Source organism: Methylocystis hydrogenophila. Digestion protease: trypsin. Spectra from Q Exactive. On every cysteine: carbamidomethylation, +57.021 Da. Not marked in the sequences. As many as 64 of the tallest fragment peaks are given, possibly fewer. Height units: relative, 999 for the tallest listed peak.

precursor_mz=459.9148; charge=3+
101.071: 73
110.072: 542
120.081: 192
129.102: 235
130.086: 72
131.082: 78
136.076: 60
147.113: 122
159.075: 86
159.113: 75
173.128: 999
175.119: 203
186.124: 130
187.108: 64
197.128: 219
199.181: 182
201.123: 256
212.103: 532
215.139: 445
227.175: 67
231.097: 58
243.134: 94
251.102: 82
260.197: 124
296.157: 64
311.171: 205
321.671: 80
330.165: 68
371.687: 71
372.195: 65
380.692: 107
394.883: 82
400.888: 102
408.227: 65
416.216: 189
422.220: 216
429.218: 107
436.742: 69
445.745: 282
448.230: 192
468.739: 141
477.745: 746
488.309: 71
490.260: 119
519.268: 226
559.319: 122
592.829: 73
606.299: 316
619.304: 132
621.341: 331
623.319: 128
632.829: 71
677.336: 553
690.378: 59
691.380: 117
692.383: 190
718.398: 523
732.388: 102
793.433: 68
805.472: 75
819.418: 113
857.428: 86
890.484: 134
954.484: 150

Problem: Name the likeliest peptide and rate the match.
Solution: IPNVPPHTVTM[+15.9949]R - very high

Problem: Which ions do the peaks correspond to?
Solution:
110.07  imm H
175.12  y_1
212.10  y_3²⁺
311.17  internal PNV
371.69  y_6-H2O²⁺
380.69  y_6²⁺
408.23  internal PNVP
422.22  y_11³⁺
429.22  y_7²⁺
445.75  y_8-CH4SO²⁺
468.74  y_8-H2O²⁺
477.75  y_8²⁺
559.32  y_5-CH4SO
623.32  y_5
632.83  y_11²⁺
793.43  y_7-CH4SO
857.43  y_7
890.48  y_8-CH4SO
954.48  y_8